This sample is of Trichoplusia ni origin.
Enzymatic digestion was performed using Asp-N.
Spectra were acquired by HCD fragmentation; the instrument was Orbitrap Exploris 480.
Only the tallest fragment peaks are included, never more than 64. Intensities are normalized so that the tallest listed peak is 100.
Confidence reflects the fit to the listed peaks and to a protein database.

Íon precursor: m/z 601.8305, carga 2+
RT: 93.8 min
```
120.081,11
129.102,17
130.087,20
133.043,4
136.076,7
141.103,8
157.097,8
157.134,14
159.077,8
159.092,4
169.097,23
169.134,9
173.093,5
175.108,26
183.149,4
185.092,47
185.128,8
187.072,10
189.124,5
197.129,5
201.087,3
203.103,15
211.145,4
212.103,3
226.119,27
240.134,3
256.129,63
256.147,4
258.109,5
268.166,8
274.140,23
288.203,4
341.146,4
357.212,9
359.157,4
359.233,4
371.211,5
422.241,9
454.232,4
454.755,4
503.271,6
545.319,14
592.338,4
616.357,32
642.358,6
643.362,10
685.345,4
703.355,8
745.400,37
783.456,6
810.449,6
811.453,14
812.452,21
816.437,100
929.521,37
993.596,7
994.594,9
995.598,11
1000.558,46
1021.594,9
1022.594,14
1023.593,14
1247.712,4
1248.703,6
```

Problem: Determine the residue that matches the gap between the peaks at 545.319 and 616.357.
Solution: The spacing of 71.038 matches alanine (A), whose residue mass is 71.037.

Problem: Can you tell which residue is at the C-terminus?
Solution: Leucine or isoleucine [L/I].

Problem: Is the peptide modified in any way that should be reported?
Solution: No.

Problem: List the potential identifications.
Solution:
- TTAIAEAWARL (very high)

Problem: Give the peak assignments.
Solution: 157.134 internal AI-CO | 159.092 immonium W | 173.093 internal TA | 175.108 a2+ | 185.092 b2-H2O+ | 185.128 internal AI | 201.087 internal AE | 203.103 b2+ | 256.129 b3-H2O+ | 274.140 b3+ | 288.203 y2+ | 357.212 internal TAIA | 545.319 y4+ | 616.357 y5+ | 745.400 y6+ | 816.437 y7+ | 929.521 y8+ | 1000.558 y9+

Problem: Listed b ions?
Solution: b2 and b3.